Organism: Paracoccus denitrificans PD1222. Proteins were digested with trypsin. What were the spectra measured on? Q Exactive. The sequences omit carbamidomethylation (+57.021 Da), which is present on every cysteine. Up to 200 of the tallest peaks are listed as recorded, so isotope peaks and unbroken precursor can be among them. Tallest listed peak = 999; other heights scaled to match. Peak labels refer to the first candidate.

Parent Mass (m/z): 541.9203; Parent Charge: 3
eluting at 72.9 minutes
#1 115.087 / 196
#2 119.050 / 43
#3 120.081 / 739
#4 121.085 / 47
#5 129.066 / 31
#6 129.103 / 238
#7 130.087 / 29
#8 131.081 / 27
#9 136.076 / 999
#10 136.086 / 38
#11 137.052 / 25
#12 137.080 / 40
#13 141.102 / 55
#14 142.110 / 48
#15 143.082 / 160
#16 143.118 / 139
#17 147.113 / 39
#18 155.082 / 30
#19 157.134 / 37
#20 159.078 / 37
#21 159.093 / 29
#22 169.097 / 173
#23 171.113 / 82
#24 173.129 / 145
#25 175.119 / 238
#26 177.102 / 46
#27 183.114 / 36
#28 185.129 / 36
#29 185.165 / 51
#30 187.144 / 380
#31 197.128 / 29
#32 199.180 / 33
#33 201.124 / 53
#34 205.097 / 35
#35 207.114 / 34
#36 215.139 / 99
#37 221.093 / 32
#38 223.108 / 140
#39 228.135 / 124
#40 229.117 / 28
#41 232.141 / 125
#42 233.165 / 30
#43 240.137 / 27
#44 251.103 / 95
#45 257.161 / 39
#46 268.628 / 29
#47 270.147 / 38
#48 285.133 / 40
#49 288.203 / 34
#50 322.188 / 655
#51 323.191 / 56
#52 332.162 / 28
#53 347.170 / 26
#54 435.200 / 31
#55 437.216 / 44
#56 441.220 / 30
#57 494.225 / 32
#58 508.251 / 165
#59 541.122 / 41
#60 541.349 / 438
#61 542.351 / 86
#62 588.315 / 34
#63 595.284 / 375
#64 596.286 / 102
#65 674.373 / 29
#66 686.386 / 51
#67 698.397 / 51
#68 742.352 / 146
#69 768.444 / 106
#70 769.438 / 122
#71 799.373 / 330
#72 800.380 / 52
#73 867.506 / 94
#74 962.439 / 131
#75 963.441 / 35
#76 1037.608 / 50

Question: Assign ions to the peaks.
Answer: 136.08 -> immonium Y | 120.08 -> immonium F | 322.19 -> y(2) | 595.28 -> y(5) | 799.37 -> y(7) | 175.12 -> y(1) | 115.09 -> a(2) | 169.10 -> int. PA | 508.25 -> y(4) | 143.08 -> b(2) | 742.35 -> y(6) | 223.11 -> int. SY-28 | 962.44 -> y(8) | 596.29 -> y(5) isotope | 251.10 -> int. SY | 323.19 -> y(2) isotope | 141.10 -> int. PA-28 | 800.38 -> y(7) isotope | 121.09 -> immonium F isotope | 177.10 -> int. GF-28 | 437.22 -> y(3) | 137.08 -> immonium Y isotope | 270.15 -> int. TPA | 159.08 -> int. AS | 963.44 -> y(8) isotope | 205.10 -> int. GF | 221.09 -> int. YG | 494.23 -> b(5) | 332.16 -> int. PAY | 131.08 -> int. AS-28

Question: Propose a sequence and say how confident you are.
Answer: AASYTPAYGFSADFR, secure, 99%